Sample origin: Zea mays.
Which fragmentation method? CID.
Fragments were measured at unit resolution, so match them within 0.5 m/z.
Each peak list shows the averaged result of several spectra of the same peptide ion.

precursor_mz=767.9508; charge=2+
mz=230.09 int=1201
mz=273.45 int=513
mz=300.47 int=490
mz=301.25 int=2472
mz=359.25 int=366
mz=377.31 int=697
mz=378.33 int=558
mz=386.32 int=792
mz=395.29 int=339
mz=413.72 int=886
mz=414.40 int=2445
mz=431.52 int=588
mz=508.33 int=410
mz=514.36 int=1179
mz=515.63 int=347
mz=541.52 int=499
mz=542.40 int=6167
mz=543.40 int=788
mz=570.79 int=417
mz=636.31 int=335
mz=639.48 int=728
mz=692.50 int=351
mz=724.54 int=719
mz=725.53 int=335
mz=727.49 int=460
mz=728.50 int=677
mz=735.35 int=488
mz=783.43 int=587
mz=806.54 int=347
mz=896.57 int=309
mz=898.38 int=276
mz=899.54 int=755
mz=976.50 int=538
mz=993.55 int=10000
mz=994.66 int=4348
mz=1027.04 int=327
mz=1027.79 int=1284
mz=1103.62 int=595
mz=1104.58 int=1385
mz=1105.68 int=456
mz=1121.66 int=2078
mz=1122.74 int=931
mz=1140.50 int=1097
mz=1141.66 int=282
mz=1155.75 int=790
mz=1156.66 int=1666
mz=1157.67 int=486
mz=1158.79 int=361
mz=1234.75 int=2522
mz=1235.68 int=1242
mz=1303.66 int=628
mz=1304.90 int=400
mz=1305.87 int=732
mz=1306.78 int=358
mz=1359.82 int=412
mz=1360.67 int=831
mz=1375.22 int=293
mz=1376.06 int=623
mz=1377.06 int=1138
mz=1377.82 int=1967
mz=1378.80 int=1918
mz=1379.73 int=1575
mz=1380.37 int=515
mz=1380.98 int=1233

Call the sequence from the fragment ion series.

The precursor ion (m/z 767.9508, charge 2+) has a neutral mass of 1533.887 Da.

The y ladder begins at 19.018 (water plus a proton) and is read from the C-terminus:
y(n) 395.29: +376.27 = residues not identified by this step
y(n) 508.33: +113.04 = L/I
y(n) 636.31: +127.98 = Q
y(n) 783.43: +147.12 = F
y(n) 896.57: +113.14 = L/I
y(n) 993.55: +96.98 = P
y(n) 1121.66: +128.11 = Q
y(n) 1234.75: +113.09 = L/I
What remains between the final y ion and the whole peptide (MH+)? 300.14 = A with the terminal +229.16

b-ion series, N-terminus onward, starting at 1.007 (a proton):
b1 301.25: +300.24 = A with the terminal +229.16
b2 414.40: +113.15 = L/I
b3 542.40: +128.00 = Q
b4 639.48: +97.08 = P
b6 899.54: +260.06 = a gap that fits E + M, or F + L/I, or L/I + M(+15.99), or P + Y (order open)
b7 1027.79: +128.25 = Q
b9 1303.66: +275.87 = a gap that fits E + F, or E + M(+15.99), or L/I + Y (order open)
Whole peptide (MH+, less water) minus the last b ion: 213.22 = a gap that fits G + R, or N + V (order open)

b 1303.66 plus y 395.29 differs from the neutral mass plus two protons by 163.05 = Y

Putting the steps together: (+229.16)-ALQPLFQLY[gap 213.22]. This is not a full sequence. L = Leu or Ile.

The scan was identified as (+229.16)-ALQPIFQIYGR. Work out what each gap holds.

213.22: GR, 213.123 by calculation
The peptide's calculated mass is 1533.887 Da.

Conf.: very high, 99%
Ions assigned:
y8: 993.55
b3: 542.40
y8 iso1: 994.66
y10: 1234.75
b1: 301.25
b2: 414.40
y9: 1121.66
y9-NH3: 1104.58
b7: 1027.79
y10 iso1: 1235.68
a3: 514.36
a2: 386.32
b3 iso1: 543.40
b6: 899.54
b4: 639.48
a5: 724.54
y3-H2O: 377.31
b9: 1303.66
y9-H2O: 1103.62
y6: 783.43
y8-NH3: 976.50
y9-NH3 iso1: 1105.68
y4: 508.33
y3: 395.29
y5: 636.31
y7: 896.57